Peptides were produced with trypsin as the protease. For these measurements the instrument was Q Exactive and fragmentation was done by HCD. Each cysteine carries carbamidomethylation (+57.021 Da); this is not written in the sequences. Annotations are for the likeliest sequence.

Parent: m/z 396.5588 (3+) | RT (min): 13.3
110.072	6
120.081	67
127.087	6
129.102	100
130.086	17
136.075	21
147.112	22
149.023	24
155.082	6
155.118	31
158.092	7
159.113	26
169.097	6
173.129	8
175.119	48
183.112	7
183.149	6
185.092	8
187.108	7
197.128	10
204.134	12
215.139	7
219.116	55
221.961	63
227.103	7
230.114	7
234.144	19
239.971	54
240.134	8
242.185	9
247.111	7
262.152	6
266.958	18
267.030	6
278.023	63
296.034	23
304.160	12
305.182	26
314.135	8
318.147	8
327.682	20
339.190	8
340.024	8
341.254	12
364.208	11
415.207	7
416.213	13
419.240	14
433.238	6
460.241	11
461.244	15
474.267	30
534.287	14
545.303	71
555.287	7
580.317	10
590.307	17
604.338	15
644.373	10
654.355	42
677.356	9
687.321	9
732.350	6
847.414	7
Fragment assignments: y(1) at 147.112; y(2) at 204.134; y(3) at 305.182; y(4) at 433.238; y(5) at 534.287; y(8) at 847.414; b(2) at 242.185; b(3) at 341.254; y(1)-H2O at 129.102; y(1)-NH3 at 130.086; y(2)-NH3 at 187.108; y(4)-NH3 at 416.213; y(7)-H2O at 732.350; y(8)-H2O++ at 415.207
Suggested sequence: LKVPSETQTGK
Estimated confidence: 0.90
Close rivals: none found
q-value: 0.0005
Precursor neutral mass: 1186.655 Da
Order taken from the database: L1-K2, P4-E6